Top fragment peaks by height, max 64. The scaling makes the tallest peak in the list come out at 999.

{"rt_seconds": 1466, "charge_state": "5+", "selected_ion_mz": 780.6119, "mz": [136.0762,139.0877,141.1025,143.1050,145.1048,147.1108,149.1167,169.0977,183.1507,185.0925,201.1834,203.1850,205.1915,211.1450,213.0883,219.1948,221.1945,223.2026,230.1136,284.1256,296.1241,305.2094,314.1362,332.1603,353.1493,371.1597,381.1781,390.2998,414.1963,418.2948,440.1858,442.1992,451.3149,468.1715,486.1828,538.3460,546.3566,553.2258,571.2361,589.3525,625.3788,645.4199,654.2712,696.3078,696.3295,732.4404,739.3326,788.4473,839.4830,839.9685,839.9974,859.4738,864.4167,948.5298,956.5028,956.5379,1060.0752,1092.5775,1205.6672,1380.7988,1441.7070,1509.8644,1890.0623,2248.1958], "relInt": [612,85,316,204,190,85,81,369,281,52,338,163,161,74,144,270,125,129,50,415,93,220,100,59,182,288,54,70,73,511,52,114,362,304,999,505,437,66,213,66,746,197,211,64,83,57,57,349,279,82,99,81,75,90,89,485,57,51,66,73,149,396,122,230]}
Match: (itraq8)-IQVSSEK(itraq8)EPAPDTGAEPIPADSDPAYSSK(itraq8) - 0.99
Molecular formula: C149[13C]21H272N41[15N]3O59; Calculated monoisotopic mass: 3898.0252 Da; Matched intensity: 70%; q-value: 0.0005; Protein match: DBC1/CARP1 catalytically inactive NUDIX hydrolase domain-containing protein (CCAR2, A0ABI8A8M2); Residues: 281-309; Stretches of unproven order: S4-E6, K7-E8, P9-A10, P11-D12, T13-A15, P17-I18, P19-D23
Labelled peaks: 486.1828 int. PADSD, 625.3788 y3, 136.0762 imm. Y, 418.2948 b1, 538.3460 y2, 956.5379 y6, 546.3566 b2, 284.1256 int. APD, 1509.8644 b8, 169.0977 int. PA, 451.3149 y1, 788.4473 y4, 141.1025 int. PA-28, 183.1507 int. PI-28, 839.4830 b10^2, 2248.1958 b16, 305.2094 intact tag, 571.2361 int. PDTGAE, 645.4199 b3, 1441.7070 y11, 213.0883 int. PD, 1890.0623 b12, 314.1362 int. PDT, 296.1241 int. PDT-18, 948.5298 b6, 859.4738 y5, 211.1450 int. PI, 390.2998 a1, 332.1603 int. PAY, 1060.0752 b15^2, 381.1781 int. PAPD, 185.0925 int. PD-28, 230.1136 int. TGA

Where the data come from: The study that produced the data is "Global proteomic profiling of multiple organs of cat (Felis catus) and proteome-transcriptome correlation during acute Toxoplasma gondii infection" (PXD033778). organism=Felis catus. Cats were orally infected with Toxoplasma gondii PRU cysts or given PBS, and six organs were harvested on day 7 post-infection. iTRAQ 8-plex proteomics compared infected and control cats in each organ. Experimental condition: time: 7 days post-infection. Digestion: trypsin. The instrument in this experiment was TripleTOF 5600.